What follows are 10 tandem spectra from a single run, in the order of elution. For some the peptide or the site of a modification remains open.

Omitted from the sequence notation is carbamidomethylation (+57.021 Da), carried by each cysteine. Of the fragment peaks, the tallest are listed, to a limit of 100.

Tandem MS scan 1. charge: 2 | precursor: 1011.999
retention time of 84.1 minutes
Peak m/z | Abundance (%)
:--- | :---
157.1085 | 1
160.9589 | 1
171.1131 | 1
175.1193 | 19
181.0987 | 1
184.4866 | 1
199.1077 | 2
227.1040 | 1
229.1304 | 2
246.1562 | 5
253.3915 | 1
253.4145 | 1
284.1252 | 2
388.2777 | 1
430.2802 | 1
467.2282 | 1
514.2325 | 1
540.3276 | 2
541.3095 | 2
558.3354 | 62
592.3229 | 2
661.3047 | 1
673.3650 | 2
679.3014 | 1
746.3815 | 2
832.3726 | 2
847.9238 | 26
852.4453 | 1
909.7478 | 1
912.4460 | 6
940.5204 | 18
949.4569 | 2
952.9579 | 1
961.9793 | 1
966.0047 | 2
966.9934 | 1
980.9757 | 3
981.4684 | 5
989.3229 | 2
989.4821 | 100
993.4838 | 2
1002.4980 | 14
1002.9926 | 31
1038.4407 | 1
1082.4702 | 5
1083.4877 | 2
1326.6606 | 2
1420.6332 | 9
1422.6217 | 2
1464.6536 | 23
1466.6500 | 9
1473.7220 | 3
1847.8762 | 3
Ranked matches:
- TPEGFFCSRPGLDQAIAR isolated at M+1, probability 0.99
Peak identities: [(157.1085, "y1-H2O"), (171.1131, "a2"), (175.1193, "y1"), (181.0987, "b2-H2O"), (199.1077, "b2"), (227.1040, "int. PE"), (229.1304, "y2-NH3"), (246.1562, "y2"), (284.1252, "int. PEG"), (430.2802, "y4"), (514.2325, "b5-H2O"), (541.3095, "y5-NH3"), (558.3354, "y5"), (661.3047, "b6-H2O"), (673.3650, "y6"), (679.3014, "b6"), (832.3726, "b15²⁺"), (847.9238, "y15²⁺"), (912.4460, "y16²⁺"), (940.5204, "y9"), (1002.4980, "p-H2O²⁺"), (1002.9926, "p-NH3²⁺"), (1082.4702, "b9"), (1326.6606, "y12-NH3"), (1464.6536, "b13"), (1473.7220, "y13-NH3"), (1847.8762, "b17")]

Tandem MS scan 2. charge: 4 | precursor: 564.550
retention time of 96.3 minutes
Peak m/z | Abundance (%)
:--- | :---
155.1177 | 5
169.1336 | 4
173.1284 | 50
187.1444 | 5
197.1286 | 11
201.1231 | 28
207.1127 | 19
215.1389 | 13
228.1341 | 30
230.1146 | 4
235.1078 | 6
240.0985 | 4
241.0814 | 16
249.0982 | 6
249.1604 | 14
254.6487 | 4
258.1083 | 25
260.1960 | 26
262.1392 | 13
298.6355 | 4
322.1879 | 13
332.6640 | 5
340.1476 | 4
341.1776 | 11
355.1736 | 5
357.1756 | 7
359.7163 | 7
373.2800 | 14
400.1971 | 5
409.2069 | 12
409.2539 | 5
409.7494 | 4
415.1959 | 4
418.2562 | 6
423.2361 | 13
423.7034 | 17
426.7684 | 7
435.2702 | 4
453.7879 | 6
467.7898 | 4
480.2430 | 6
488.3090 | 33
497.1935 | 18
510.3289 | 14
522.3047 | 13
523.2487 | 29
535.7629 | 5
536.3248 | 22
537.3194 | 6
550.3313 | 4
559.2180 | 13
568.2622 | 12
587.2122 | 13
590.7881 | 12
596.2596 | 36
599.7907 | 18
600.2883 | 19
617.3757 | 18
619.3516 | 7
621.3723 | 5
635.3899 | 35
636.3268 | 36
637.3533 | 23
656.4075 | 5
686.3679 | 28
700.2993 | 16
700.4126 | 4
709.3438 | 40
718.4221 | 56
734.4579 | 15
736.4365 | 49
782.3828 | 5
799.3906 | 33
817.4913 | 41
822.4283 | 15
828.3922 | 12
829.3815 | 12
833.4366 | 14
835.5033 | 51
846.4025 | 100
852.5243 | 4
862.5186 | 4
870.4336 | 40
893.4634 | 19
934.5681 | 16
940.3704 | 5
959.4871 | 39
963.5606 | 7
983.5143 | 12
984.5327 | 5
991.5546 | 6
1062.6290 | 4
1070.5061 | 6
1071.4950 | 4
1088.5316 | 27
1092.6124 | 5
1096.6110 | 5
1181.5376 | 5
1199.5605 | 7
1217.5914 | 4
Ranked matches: unassigned

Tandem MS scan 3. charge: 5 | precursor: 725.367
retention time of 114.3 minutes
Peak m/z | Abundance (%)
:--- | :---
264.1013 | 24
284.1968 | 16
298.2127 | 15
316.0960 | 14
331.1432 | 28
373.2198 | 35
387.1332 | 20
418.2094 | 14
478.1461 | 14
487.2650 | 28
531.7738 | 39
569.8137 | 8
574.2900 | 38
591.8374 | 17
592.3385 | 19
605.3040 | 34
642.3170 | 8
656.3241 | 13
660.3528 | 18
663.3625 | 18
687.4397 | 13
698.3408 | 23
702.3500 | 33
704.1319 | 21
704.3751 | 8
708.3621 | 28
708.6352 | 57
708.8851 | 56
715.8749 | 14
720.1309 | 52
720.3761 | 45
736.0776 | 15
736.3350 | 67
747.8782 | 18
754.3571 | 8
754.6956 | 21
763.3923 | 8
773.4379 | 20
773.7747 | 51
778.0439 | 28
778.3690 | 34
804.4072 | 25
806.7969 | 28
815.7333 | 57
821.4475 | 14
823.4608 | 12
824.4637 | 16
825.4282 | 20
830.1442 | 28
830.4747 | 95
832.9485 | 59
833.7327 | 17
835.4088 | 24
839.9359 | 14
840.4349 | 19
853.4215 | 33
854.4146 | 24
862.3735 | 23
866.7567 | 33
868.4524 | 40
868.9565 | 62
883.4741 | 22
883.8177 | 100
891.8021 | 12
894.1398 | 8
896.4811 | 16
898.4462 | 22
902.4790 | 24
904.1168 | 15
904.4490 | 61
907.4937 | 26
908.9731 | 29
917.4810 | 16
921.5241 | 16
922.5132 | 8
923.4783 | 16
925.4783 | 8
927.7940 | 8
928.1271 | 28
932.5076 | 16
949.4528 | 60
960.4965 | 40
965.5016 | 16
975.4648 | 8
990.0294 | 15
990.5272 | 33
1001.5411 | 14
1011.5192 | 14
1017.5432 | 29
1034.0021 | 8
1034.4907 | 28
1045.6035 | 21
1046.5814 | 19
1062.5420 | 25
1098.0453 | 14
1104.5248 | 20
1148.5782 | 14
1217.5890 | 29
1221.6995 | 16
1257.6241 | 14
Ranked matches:
- SRTPYMVNLLLAGHSSNEGPALYHMDYLAALSK isolated at M+3, probability 0.70
- SRTPYMVNLLLAGHSSN(+0.98)EGPALYHMDYLAALSK isolated at M+2, probability 0.15
A deamidated peptide is hard to tell from a heavier isotope of the unmodified one.
Peak identities under the best match: [(298.2127, "int. LLA"), (418.2094, "b7²⁺"), (531.7738, "b9²⁺"), (605.3040, "b5"), (656.3241, "y11²⁺"), (708.8851, "b13²⁺"), (736.3350, "b6"), (754.3571, "y21³⁺"), (754.6956, "y21³⁺ 13C"), (778.0439, "y22³⁺"), (815.7333, "y23³⁺"), (825.4282, "y15²⁺"), (835.4088, "b7"), (853.4215, "y24³⁺"), (949.4528, "b8"), (1011.5192, "y9"), (1034.0021, "y19²⁺"), (1062.5420, "b9"), (1148.5782, "y10")]

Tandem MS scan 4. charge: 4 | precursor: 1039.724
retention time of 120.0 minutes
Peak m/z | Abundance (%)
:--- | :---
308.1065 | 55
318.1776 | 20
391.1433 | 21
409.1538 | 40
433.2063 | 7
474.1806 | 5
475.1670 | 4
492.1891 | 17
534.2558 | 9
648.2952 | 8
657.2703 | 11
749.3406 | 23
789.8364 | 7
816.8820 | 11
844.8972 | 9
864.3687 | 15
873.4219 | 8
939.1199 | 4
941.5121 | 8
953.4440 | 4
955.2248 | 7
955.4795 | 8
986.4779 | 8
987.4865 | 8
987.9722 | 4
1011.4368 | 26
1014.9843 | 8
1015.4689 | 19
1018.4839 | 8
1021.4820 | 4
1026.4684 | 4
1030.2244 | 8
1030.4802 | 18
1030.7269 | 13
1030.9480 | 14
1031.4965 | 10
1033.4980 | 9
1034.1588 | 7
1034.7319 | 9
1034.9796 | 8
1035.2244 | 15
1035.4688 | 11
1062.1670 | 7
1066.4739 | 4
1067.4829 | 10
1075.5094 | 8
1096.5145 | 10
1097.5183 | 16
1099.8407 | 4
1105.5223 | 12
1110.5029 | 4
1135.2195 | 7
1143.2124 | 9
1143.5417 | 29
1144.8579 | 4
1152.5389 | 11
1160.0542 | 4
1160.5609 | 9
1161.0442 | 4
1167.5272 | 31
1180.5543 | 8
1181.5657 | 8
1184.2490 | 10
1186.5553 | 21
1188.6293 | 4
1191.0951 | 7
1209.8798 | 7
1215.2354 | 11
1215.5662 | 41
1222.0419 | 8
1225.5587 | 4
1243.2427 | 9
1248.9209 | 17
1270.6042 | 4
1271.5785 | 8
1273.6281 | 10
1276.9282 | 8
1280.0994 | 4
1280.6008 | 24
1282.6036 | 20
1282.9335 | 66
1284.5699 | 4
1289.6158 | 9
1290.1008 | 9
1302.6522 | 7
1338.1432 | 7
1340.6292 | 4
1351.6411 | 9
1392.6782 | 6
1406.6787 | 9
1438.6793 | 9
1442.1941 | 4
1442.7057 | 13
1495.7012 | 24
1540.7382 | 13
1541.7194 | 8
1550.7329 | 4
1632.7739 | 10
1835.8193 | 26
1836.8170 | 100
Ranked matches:
- CFTTSELMN(+0.98)WAHVQQQYGPELHGSALGVFDTNTDNGK isolated at M+2, probability 0.70
- CFTTSELMNWAHVQQQYGPELHGSALGVFDTNTDNGK isolated at M+3, probability 0.15
A deamidated peptide is hard to tell from a heavier isotope of the unmodified one.
Peak identities under the best match: [(308.1065, "b2"), (318.1776, "y3"), (391.1433, "b3-H2O"), (409.1538, "b3"), (433.2063, "y4"), (492.1891, "b4-H2O"), (534.2558, "y5"), (648.2952, "y6"), (749.3406, "y7"), (789.8364, "b13²⁺"), (816.8820, "y16²⁺"), (864.3687, "y8"), (873.4219, "y17²⁺"), (986.4779, "y19²⁺"), (1011.4368, "y9"), (1014.9843, "y20²⁺"), (1015.4689, "b27³⁺"), (1034.7319, "p-H2O⁴⁺"), (1034.9796, "p-NH3⁴⁺"), (1035.2244, "p-NH3⁴⁺ 13C"), (1035.4688, "p-NH3⁴⁺ 13C2"), (1062.1670, "y29³⁺"), (1096.5145, "y21²⁺"), (1097.5183, "b29³⁺"), (1110.5029, "y10"), (1143.5417, "y31³⁺"), (1160.5609, "y22²⁺"), (1167.5272, "y11"), (1186.5553, "y32³⁺"), (1215.5662, "y33³⁺"), (1280.0994, "y24-NH3²⁺"), (1280.6008, "y12"), (1282.9335, "y35³⁺"), (1338.1432, "y25²⁺"), (1351.6411, "y13"), (1406.6787, "y26²⁺"), (1438.6793, "y14"), (1442.1941, "y27²⁺"), (1442.7057, "y27²⁺ 13C"), (1495.7012, "y15"), (1632.7739, "y16")]

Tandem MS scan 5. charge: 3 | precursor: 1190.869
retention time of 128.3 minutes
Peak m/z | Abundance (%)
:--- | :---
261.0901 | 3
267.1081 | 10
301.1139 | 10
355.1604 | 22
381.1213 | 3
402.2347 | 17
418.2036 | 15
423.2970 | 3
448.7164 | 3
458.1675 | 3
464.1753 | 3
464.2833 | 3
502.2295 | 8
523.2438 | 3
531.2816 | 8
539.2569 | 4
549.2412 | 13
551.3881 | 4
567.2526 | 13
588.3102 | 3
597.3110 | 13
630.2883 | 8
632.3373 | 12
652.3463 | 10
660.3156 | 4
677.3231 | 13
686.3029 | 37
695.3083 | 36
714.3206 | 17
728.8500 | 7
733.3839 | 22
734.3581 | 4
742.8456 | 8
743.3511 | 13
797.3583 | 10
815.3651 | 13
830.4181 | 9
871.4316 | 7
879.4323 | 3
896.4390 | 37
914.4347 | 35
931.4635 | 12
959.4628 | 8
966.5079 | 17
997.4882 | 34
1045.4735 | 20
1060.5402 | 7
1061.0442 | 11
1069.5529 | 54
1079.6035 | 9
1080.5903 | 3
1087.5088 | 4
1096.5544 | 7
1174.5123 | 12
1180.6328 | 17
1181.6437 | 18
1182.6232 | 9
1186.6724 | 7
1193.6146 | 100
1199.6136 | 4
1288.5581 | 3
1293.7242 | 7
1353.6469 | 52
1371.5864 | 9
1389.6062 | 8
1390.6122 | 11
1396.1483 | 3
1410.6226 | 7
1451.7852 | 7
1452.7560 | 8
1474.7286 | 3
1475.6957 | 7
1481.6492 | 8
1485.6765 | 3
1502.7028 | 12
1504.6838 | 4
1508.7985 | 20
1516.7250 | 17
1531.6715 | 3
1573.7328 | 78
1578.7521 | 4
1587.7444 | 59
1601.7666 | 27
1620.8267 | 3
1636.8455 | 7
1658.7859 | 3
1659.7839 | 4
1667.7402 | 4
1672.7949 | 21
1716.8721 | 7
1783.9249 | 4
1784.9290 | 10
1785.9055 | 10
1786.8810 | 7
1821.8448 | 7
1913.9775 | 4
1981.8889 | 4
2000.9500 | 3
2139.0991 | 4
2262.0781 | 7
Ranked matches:
- NGEYVDLFQQHSIQ(+0.98)GWWACYQEGIEEPTGK, probability 0.40
- NGEYVDLFQQ(+0.98)HSIQGWWACYQEGIEEPTGK, probability 0.20
- NGEYVDLFQ(+0.98)QHSIQGWWACYQEGIEEPTGK, probability 0.20
The doubt is over which residue is modified.
Peak identities under the best match: [(301.1139, "b3"), (402.2347, "y4"), (464.1753, "b4"), (531.2816, "y5"), (660.3156, "y6"), (830.4181, "y8"), (959.4628, "y9"), (1045.4735, "b17²⁺"), (1087.5088, "y10"), (1390.6122, "y23²⁺"), (1410.6226, "y12"), (1481.6492, "y13"), (1504.6838, "y25²⁺"), (1667.7402, "y14")]

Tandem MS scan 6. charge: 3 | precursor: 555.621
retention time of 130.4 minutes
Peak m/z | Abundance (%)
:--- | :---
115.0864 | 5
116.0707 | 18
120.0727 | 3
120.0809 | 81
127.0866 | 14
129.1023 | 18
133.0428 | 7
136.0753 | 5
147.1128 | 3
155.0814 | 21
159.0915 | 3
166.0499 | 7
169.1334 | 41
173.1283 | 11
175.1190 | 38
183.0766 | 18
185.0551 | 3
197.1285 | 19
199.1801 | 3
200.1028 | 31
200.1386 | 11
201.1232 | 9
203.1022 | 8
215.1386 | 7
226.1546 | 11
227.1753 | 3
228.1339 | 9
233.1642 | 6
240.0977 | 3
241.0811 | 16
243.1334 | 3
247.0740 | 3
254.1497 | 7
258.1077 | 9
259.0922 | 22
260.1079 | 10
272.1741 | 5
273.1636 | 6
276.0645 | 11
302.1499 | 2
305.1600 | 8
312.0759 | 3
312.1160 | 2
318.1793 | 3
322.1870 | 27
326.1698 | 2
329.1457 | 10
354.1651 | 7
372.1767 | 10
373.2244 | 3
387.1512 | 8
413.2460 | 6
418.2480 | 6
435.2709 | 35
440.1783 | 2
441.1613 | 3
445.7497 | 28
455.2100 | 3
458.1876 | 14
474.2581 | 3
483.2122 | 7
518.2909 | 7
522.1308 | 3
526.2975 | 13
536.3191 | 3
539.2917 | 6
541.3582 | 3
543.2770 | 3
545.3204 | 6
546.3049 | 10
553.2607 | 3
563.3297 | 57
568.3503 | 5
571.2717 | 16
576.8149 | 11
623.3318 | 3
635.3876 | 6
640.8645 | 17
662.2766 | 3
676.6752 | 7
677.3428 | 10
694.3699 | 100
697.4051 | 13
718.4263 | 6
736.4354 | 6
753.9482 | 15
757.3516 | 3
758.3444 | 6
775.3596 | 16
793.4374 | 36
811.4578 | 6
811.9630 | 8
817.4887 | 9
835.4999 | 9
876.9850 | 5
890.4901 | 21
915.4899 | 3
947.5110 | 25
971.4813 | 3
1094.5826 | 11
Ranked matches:
- AQEEIFGPVMQIFR, probability 0.99
Peak identities: [(120.0809, "imm(F)"), (127.0866, "int. GP-CO"), (155.0814, "int. GP"), (169.1334, "int. PV-CO"), (175.1190, "y1"), (183.0766, "b2-NH3"), (197.1285, "int. PV"), (200.1028, "b2"), (215.1386, "int. EI-CO"), (240.0977, "int. QE-H2O"), (241.0811, "int. EE-H2O"), (243.1334, "int. EI"), (254.1497, "int. GPV"), (258.1077, "int. QE"), (259.0922, "int. EE"), (260.1079, "int. MQ"), (302.1499, "int. FGP"), (305.1600, "y2-NH3"), (312.1160, "b3-NH3"), (318.1793, "int. IFG"), (322.1870, "y2"), (329.1457, "b3"), (354.1651, "int. EEI-H2O"), (372.1767, "int. EEI"), (387.1512, "int. QEE"), (418.2480, "y3-NH3"), (435.2709, "y3"), (440.1783, "b4-H2O"), (441.1613, "b4-NH3"), (445.7497, "y7²⁺"), (458.1876, "b4"), (474.2581, "y8²⁺"), (543.2770, "a5"), (545.3204, "y4-H2O"), (546.3049, "y4-NH3"), (553.2607, "b5-H2O"), (563.3297, "y4"), (571.2717, "b5"), (677.3428, "y5-NH3"), (694.3699, "y5"), (757.3516, "b7-H2O"), (775.3596, "b7"), (793.4374, "y6"), (890.4901, "y7"), (947.5110, "y8"), (971.4813, "b9"), (1094.5826, "y9")]

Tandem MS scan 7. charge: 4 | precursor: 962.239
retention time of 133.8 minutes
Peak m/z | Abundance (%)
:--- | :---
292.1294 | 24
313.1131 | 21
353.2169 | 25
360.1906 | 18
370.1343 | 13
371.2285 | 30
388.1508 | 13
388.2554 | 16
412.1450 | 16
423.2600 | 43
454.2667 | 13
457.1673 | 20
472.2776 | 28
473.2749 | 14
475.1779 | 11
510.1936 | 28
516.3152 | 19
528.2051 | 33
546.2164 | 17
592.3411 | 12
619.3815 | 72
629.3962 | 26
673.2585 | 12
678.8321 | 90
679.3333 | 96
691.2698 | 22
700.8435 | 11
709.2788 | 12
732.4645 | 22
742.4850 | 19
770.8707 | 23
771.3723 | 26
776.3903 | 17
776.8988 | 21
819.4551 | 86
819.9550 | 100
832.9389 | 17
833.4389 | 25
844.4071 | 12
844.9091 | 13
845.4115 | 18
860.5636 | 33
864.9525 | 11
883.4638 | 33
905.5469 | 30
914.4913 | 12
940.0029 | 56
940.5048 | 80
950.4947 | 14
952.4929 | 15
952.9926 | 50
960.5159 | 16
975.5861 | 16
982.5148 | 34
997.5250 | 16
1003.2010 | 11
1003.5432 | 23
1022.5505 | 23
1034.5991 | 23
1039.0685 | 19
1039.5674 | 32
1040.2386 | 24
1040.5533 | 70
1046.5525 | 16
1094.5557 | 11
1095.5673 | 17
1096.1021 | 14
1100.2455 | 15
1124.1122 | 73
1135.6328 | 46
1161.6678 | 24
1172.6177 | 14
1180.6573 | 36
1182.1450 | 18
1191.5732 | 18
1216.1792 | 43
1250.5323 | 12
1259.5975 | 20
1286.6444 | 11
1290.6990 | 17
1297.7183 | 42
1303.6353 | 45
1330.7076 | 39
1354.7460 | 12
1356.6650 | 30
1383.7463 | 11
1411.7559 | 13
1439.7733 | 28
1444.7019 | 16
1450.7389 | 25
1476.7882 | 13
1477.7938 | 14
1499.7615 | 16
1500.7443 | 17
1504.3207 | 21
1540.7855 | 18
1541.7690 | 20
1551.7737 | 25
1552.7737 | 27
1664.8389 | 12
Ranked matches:
- DGTGGSAYQEGGGLYALGLIHVNHGGNITEYLLQQLK isolated at M+2, probability 0.99
Peak identities: [(313.1131, "b4-H2O"), (370.1343, "b5-H2O"), (371.2285, "y3-NH3"), (388.1508, "b5"), (388.2554, "y3"), (457.1673, "b6-H2O"), (475.1779, "b6"), (516.3152, "y4"), (528.2051, "b7-H2O"), (546.2164, "b7"), (629.3962, "y5"), (691.2698, "b8-H2O"), (709.2788, "b8"), (742.4850, "y6"), (905.5469, "y7"), (982.5148, "y17²⁺"), (1003.2010, "y28³⁺"), (1003.5432, "y28³⁺ 13C"), (1034.5991, "y8"), (1039.0685, "y18²⁺"), (1039.5674, "y18²⁺ 13C"), (1100.2455, "y30³⁺"), (1124.1122, "y20²⁺"), (1135.6328, "y9"), (1180.6573, "y21²⁺"), (1216.1792, "y22²⁺"), (1250.5323, "b14"), (1297.7183, "y23²⁺"), (1439.7733, "y27²⁺"), (1476.7882, "y13"), (1477.7938, "y13 13C"), (1504.3207, "y28²⁺"), (1664.8389, "b33²⁺")]

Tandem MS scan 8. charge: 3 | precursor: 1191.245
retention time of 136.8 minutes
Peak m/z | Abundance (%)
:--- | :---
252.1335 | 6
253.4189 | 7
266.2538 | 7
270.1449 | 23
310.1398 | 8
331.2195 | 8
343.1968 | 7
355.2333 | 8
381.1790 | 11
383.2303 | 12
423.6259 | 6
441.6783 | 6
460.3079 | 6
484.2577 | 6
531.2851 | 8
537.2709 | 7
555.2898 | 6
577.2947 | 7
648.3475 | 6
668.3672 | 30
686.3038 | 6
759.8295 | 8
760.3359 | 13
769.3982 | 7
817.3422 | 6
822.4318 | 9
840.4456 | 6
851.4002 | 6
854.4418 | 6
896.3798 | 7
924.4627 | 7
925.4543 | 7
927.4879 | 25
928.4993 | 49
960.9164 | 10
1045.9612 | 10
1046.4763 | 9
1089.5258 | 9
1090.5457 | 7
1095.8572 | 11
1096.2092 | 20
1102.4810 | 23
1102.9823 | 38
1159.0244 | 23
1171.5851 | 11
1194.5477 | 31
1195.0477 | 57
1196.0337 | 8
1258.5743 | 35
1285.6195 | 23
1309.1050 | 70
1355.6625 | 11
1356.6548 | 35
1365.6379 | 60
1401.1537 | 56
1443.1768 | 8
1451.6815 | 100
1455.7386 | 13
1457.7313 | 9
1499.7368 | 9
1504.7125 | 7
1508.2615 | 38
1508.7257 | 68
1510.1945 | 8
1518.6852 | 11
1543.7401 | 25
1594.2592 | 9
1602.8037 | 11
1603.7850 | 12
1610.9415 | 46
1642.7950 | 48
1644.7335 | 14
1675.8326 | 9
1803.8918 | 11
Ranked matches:
- GVEPTALTALTQAINGLQSADFSNACYVCGERR isolated at M+2, probability 0.99
Peak identities: [(252.1335, "int. PTA-H2O"), (270.1449, "int. PTA"), (331.2195, "y2"), (343.1968, "int. LTQ"), (383.2303, "int. PTAL"), (537.2709, "b6-H2O"), (668.3672, "b7"), (686.3038, "y11²⁺"), (759.8295, "y12²⁺"), (760.3359, "y12²⁺ 13C"), (769.3982, "b8"), (817.3422, "y13²⁺"), (822.4318, "b9-H2O"), (840.4456, "b9"), (896.3798, "y15²⁺"), (1102.4810, "y19²⁺"), (1102.9823, "y19²⁺ 13C"), (1159.0244, "y20²⁺"), (1194.5477, "y21²⁺"), (1195.0477, "y21²⁺ 13C"), (1258.5743, "y22²⁺"), (1309.1050, "y23²⁺"), (1365.6379, "y24²⁺"), (1401.1537, "y25²⁺"), (1443.1768, "y26-NH3²⁺"), (1451.6815, "y26²⁺"), (1543.7401, "y28²⁺"), (1594.2592, "y29²⁺"), (1642.7950, "y30²⁺")]

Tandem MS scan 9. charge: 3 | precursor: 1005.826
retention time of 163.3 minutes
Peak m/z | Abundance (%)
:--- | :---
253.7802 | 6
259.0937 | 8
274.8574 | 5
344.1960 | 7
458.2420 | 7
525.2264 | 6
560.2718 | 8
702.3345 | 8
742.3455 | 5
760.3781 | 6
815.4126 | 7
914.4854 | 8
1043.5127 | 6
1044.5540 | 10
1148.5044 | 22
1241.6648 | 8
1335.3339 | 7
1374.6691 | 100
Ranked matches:
- QMVVSDVM(+15.99)EEFLTIPAYEVLCNPSPK isolated at M+3, probability 0.55
Peak identities: [(259.0937, "int. EE"), (458.2420, "b4"), (560.2718, "int. PAYEV"), (702.3345, "y6"), (742.3455, "b7-NH3"), (815.4126, "y7"), (914.4854, "y8"), (1043.5127, "y9"), (1374.6691, "y12")]

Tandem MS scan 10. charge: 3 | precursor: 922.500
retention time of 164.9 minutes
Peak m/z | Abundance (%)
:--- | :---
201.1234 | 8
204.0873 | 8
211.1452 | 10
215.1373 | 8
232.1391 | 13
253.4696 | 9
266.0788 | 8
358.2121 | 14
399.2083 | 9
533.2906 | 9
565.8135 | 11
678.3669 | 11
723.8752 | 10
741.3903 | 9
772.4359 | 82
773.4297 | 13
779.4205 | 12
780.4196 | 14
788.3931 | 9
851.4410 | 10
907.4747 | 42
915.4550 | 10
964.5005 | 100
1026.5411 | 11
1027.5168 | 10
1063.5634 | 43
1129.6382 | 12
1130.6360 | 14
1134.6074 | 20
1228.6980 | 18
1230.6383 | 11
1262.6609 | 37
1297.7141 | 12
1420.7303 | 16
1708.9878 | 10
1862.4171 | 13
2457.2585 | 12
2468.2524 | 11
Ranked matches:
- RYPELIPLFVCIGAAVGGATWFIGR isolated at M+2, probability 0.90
Peak identities: [(211.1452, "int. IP"), (232.1391, "y2"), (358.2121, "int. PLF"), (399.2083, "b3-H2O"), (678.3669, "y5"), (772.4359, "b6"), (779.4205, "y6"), (780.4196, "y6 13C"), (907.4747, "y8"), (964.5005, "y9"), (1063.5634, "y10"), (1129.6382, "b9"), (1130.6360, "b9 13C"), (1134.6074, "y11"), (1228.6980, "b10"), (1262.6609, "y13")]

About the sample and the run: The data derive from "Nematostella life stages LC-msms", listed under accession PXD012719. Taxon: Nematostella vectensis. Digestion of the proteins employed trypsin. Spectra were acquired by HCD fragmentation; the instrument was Q Exactive.